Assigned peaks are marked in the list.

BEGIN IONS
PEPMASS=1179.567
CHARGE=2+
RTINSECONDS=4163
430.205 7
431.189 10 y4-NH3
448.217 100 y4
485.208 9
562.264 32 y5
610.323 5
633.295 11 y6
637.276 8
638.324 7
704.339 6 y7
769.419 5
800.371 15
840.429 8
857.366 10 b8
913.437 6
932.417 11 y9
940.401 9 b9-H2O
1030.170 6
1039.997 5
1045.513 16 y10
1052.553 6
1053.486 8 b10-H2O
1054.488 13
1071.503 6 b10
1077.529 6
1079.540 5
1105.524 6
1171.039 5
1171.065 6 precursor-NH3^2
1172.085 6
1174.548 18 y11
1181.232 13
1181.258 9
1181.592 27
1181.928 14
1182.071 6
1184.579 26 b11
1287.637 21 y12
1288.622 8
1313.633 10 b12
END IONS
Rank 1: ATYATSDFTLLELNNAANPAFN [0.90]
PTMs: none; Chemical formula: C105H156N26O36; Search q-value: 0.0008; Neutral mass: 2357.119 Da; Cleavage: one end was not made by the enzyme

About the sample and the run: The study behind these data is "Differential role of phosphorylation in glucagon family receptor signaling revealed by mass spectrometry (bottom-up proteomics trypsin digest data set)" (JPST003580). The sample analysed here came from Homo sapiens. FreeStyle 293-F lysates; anti-FLAG (or streptavidin) enrichment on AssayMap Bravo; reduction, alkylation, trypsin/Lys-C digest; nanoElute C18 80 min gradient on timsTOF Pro, DDA-PASEF and DIA-PASEF; Mascot search and Skyline quantification. Sample details: strain: FreeStyle 293-F; material: cells; treatment: biotinylated GCGR agonist; dose: 1 µM; time: 10 min. Protease used: trypsin.